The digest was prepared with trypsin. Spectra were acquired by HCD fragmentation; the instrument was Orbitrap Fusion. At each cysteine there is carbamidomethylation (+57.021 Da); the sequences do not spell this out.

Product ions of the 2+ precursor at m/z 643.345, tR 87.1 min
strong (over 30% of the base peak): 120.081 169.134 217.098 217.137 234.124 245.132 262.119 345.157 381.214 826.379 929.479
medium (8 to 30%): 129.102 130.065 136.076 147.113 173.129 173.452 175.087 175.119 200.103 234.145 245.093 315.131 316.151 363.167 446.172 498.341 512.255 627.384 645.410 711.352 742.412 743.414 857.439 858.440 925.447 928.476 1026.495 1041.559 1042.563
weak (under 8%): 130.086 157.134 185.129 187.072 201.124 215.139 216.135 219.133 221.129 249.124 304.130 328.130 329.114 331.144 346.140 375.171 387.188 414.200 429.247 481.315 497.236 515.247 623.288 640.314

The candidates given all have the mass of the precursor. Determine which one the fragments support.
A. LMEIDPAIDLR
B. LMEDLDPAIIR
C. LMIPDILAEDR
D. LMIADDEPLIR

It is D, LMIADDEPLIR. b and y ions with a match: 3 for A, 3 for B, 4 for C and 8 for D.

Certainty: confident
Peak annotations: 175.119 y1; 217.137 a2; 245.132 b2; 481.315 y4-NH3; 498.341 y4; 627.384 y5; 742.412 y6; 857.439 y7; 928.476 y8; 1041.559 y9